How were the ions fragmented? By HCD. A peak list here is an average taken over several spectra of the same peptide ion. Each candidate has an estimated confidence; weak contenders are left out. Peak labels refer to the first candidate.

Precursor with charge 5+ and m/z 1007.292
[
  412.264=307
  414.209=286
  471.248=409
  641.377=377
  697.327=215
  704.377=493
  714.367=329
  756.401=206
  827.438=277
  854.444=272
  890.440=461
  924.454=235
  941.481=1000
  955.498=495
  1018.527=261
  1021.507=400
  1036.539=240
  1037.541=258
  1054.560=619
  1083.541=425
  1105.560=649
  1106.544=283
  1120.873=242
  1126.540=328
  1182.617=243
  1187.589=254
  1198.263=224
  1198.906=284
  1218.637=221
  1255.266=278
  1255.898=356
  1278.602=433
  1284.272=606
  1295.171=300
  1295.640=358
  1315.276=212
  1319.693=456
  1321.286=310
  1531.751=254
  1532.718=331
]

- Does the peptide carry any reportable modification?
  No, none.

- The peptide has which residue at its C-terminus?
  Lysine (K).

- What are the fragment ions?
  412.264,y3
704.377,y5
890.440,y7
1018.527,y8
1105.560,y9
1218.637,y10
1319.693,y11
854.444,y15²⁺
1187.589,y21²⁺
1295.171,y23²⁺
1531.751,y27²⁺
1021.507,y27³⁺
1083.541,y29³⁺
1126.540,y30³⁺
1198.263,y32³⁺
1255.266,y34³⁺
1284.272,y35³⁺
414.209,b3
641.377,b5
756.401,b6
941.481,b8
471.248,b8²⁺
1054.560,b9
1182.617,b10
924.454,b8-NH3
1037.541,b9-NH3

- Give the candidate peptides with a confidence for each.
  VQWKVDNALQSGNSQESVTEQDSKDSTYSLSSTLTLSKADYEKHK, secure, 99%

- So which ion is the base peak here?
  It is b8 at m/z 941.481: the first 8 residues (VQWKVDNA), charge 1+.

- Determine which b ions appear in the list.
  b3, b5, b6, b8, b9 and b10.

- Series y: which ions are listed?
  y3, y5, y7, y8, y9, y10, y11, y15, y21, y23, y27, y29, y30, y32, y34 and y35.

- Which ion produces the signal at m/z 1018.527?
  m/z 1018.527 is due to y8, that is, the last 8 residues (KADYEKHK), charge 1+.